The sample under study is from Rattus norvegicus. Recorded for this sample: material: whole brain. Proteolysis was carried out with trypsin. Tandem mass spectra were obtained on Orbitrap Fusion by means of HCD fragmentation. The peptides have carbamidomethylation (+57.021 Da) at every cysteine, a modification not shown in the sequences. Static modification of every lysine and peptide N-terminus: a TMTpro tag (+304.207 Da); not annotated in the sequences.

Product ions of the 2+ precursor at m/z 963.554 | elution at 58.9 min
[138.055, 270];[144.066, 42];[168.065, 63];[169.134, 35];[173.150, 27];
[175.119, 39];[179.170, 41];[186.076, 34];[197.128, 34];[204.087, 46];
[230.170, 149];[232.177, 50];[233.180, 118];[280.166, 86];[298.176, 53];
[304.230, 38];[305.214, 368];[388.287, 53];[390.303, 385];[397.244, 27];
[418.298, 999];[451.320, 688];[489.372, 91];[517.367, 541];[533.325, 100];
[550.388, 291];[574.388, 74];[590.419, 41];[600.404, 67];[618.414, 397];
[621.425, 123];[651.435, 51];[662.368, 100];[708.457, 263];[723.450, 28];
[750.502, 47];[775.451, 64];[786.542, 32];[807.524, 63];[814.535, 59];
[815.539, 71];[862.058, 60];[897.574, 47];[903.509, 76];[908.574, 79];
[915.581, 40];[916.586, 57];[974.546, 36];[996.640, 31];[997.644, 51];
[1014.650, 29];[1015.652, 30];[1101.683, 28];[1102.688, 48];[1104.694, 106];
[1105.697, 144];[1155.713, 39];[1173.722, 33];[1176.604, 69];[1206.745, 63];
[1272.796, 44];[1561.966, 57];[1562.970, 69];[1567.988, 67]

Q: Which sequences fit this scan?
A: {"LDELQASDVTVK": "99%"}

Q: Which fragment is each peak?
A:
- 305.214: tag ion
- 390.303: a1
- 418.298: b1
- 451.320: y1
- 533.325: b2
- 550.388: y2
- 651.435: y3
- 662.368: b3
- 750.502: y4
- 775.451: b4
- 903.509: b5
- 974.546: b6
- 1176.604: b8

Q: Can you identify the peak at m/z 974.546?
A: The peak at m/z 974.546 is the ion b6, which here means the first 6 residues (LDELQA), charge 1+.

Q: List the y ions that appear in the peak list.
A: y1, y2, y3 and y4.

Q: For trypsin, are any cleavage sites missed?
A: No site was missed.